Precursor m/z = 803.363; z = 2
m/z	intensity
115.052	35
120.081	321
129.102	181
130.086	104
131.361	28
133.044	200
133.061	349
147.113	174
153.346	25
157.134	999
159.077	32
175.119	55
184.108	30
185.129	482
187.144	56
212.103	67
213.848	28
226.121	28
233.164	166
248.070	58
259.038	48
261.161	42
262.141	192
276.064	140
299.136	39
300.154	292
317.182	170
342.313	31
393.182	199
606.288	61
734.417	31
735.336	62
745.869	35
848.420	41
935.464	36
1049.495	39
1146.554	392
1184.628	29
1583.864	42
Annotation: 129.102 [y1-H2O]; 130.086 [y1-NH3]; 133.044 [C(cam) immonium]; 147.113 [y1]; 157.134 [a2]; 184.108 [int. PN-CO]; 185.129 [b2]; 212.103 [int. PN]; 248.070 [int. DC[+57.0215]-CO]; 262.141 [y2]; 276.064 [int. DC[+57.0215]]; 299.136 [int. PNS]; 300.154 [b3]; 393.182 [y3]; 606.288 [y5]; 735.336 [y6]; 848.420 [y7]; 935.464 [y8]; 1049.495 [y9]; 1146.554 [y10]
Suggested sequence: AIDC[+57.0215]PNSLENVMDK
Certainty: 0.99
Elemental formula: C65H108N18O25S2
Calculated monoisotopic mass: 1604.7174 Da
Share of listed intensity explained: 71%
Backbone bonds with an ion: 11 of 13
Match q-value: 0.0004
Protein match: RHO1 protein (SMACR_08281, A0A8S8ZMJ0)
Cleavage: one end was not made by the enzyme

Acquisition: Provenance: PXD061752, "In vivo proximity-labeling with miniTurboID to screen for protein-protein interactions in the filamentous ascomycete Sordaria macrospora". The sample material stems from Sordaria macrospora. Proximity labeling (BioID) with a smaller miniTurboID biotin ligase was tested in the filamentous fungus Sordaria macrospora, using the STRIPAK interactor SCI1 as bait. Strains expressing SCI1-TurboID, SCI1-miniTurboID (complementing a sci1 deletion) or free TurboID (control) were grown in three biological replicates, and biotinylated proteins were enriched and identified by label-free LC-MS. Mycelium grown 3 days in BMM, biotin pulse; lysis, Strep-Tactin affinity capture of biotinylated proteins, SDS-PAGE, in-gel trypsin digestion, C18 StageTips; nanoLC C18 on Q Exactive HF, data-dependent top10 HCD; MaxQuant LFQ. The sample: material: mycelium, biotin affinity-enriched proteins; medium: Biomalt maize medium. Protease used: trypsin. Spectra were acquired on Q Exactive HF. These are deconvoluted peaks, so an ion of higher charge, the precursor included, can appear at its 1+ m/z.